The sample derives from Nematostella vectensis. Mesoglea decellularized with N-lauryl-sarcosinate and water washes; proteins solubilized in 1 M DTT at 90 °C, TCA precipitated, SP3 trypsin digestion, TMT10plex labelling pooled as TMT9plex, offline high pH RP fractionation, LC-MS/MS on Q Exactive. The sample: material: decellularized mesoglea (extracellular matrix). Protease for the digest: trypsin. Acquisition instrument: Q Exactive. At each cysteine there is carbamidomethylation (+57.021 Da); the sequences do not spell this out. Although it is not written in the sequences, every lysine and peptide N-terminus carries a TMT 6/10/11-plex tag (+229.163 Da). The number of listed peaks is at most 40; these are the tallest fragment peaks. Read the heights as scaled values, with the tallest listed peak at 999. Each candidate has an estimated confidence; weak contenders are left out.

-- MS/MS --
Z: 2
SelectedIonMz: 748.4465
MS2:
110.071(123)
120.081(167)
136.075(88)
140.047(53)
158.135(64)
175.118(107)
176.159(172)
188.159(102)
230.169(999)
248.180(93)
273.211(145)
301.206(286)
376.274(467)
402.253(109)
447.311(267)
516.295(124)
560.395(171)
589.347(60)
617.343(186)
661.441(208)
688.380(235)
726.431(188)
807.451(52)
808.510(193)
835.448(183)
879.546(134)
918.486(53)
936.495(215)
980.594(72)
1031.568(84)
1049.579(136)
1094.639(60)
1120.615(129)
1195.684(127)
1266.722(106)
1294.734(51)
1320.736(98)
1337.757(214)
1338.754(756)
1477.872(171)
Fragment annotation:
376.274: y1 +K
447.311: y2 +A
560.395: y3 +L
661.441: y4 +T
808.510: y5 +F
879.546: y6 +A
980.594: y7 +T
1094.639: y8 +N
1195.684: y9 +T
301.206: b1 +A
402.253: b2 +T
516.295: b3 +N
617.343: b4 +T
688.380: b5 +A
835.448: b6 +F
936.495: b7 +T
1049.579: b8 +L
1120.615: b9 +A
918.486: b7-H2O
1031.568: b8-H2O
273.211: a1
589.347: a4
807.451: a6
120.081: imm. F
230.169: whole tag
Matches:
1. ATNTAFTLAK, 0.99
Chemical formula: C62[13C]8H116N14[15N]2O19; Calculated mass: 1494.8812 Da; Precursor error: -1.8 ppm; Bonds covered: 9 of 9; Precursor neutral mass: 1494.878 Da